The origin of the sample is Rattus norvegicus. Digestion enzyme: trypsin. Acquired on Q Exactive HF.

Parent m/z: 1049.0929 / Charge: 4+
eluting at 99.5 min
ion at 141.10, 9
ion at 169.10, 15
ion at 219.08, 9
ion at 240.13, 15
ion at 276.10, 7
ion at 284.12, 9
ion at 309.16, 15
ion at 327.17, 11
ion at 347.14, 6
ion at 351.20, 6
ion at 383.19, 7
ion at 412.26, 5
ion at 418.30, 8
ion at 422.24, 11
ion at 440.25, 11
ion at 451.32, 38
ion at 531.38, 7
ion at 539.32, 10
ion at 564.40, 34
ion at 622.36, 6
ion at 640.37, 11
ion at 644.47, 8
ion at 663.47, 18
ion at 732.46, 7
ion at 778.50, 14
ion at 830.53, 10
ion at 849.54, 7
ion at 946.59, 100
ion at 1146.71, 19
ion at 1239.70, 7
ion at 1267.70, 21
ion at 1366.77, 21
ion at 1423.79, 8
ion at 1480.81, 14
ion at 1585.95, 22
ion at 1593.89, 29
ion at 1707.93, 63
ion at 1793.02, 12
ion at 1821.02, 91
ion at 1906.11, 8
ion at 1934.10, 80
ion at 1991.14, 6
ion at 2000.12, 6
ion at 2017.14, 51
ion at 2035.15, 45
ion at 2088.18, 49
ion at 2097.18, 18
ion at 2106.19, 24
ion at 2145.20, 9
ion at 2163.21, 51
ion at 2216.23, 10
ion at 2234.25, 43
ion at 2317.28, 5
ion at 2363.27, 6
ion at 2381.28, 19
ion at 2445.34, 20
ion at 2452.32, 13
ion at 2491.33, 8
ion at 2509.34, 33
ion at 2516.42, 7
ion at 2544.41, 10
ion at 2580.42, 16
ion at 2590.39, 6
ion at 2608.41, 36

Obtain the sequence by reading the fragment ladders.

A neutral mass of 4192.342 Da follows from the precursor at m/z 1049.0929 with charge 4+.

Starting from water plus a proton (19.018), the y series reads from the C-terminus:
y1 451.32: +432.30 = K(+304.21)
y2 564.40: +113.08 = L/I
y3 663.47: +99.07 = V
y4 778.50: +115.03 = D
y5 849.54: +71.04 = A
y6 946.59: +97.05 = P
y8 1146.71: +200.12 = a gap consistent with L/I + S, or T + V
y? 1585.95: +439.24 = a stretch of undetermined residues
y? 2088.18: +502.23 = a stretch of undetermined residues
Whole peptide (MH+) minus the last y ion: 2105.17 = a stretch of undetermined residues

For the b series, read from the N-terminus and start from a proton (1.007):
b1 418.30: +417.29 = L/I with the terminal +304.21
b2 531.38: +113.08 = L/I
b3 644.47: +113.09 = L/I
b? 830.53: +186.06 = a gap consistent with W, or A + D, or E + G
b? 1267.70: +437.17 = a stretch of undetermined residues
b? 1366.77: +99.07 = V
b? 1423.79: +57.02 = G
b? 1480.81: +57.02 = G
b? 1593.89: +113.08 = L/I
b? 1707.93: +114.04 = N
b? 1821.02: +113.09 = L/I
b? 1934.10: +113.08 = L/I
b? 2035.15: +101.05 = T
b? 2106.19: +71.04 = A
b? 2163.21: +57.02 = G
b? 2234.25: +71.04 = A
b? 2381.28: +147.03 = M(+15.99)
b? 2452.32: +71.04 = A
b? 2509.34: +57.02 = G
b? 2608.41: +99.07 = V

Partial sequence: [TMTpro]-LLL<gap 186.06><gap 437.17>VGGLNLLTAGAM[Oxidation]AGV<gap 439.24><gap 200.12>PADVLK[TMTpro]. L = Leu or Ile.

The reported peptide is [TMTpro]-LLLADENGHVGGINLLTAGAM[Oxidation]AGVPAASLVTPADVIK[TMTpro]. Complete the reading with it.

AD accounts for the 186.06 gap (calc. 186.064).
ENGH accounts for the 437.17 gap (calc. 437.166).
PAASL accounts for the 439.24 gap (calc. 439.243).
VT accounts for the 200.12 gap (calc. 200.116).
Total: 4192.343 Da calculated, 4192.342 Da from the precursor.

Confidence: 99%
Fragment matches: internal PA-CO 141.10; internal PA 169.10; internal AM[Oxidation] 219.08; internal PAA 240.13; internal GAM[Oxidation] 276.10; internal PAD 284.12; internal PAAS 327.17; internal AGAM[Oxidation] 347.14; internal PADV 383.19; b1 418.30; internal PAASL 440.25; y1 451.32; b2 531.38; internal PAASLV 539.32; y2 564.40; b3 644.47; y3 663.47; y4 778.50; b5 830.53; y5 849.54; y6 946.59; y8 1146.71; a9 1239.70; b9 1267.70; b10 1366.77; b11 1423.79; b12 1480.81; y13 1585.95; b13 1593.89; b14 1707.93; a15 1793.02; b15 1821.02; a16 1906.11; b16 1934.10; b17-H2O 2017.14; b17 2035.15; y19 2088.18; precursor^2 2097.18; b18 2106.19; b19-H2O 2145.20; b19 2163.21; b20-H2O 2216.23; b20 2234.25; b21-CH4SO 2317.28; b21-H2O 2363.27; b21 2381.28; b23-CH4SO 2445.34; b22 2452.32; b23-H2O 2491.33; b23 2509.34; b24-CH4SO 2544.41; a24 2580.42; b24-H2O 2590.39; b24 2608.41